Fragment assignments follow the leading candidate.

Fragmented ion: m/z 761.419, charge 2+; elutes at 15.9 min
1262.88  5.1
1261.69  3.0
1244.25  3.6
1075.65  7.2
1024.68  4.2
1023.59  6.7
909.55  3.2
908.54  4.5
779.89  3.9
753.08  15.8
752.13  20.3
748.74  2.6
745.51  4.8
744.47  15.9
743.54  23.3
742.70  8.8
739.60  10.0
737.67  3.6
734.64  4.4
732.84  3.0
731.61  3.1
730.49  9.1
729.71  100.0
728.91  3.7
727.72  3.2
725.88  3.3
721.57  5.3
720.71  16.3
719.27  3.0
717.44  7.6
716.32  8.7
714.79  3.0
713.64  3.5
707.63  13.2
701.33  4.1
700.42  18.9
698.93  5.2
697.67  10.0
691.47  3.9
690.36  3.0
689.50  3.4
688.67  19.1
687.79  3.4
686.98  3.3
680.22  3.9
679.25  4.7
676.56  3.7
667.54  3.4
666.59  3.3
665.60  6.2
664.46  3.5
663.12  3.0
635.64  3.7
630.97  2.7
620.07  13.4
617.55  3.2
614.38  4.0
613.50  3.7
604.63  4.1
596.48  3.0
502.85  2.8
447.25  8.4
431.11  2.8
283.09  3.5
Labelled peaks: 447.25 y4, 908.54 y8, 1023.59 y9, 620.07 y11^2+, 676.56 y12^2+, 614.38 b6, 742.70 b7, 1075.65 b10, 1261.69 b12, 688.67 b13^2+, 596.48 b6-H2O, 909.55 y8 M+1, 1024.68 y9 M+1
Potential peptides:
* LGISKDKM[+15.9949]SVSVNK | firm
Mods: oxidation on M8; Formula: C64H116N18O22S; Calculated mass: 1520.8232 Da; Bonds covered: 8 of 13; Measured neutral mass: 1520.823 Da

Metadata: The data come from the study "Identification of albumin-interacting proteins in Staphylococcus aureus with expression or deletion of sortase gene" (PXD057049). The sample was obtained from Staphylococcus aureus. Conditions of this sample: genotype: wild type; treatment: albumin bait; extract: albumin pull-down. Proteins were cut into peptides with trypsin. Setup: LTQ Orbitrap Elite, CID. Fragment tolerance: 0.5 m/z.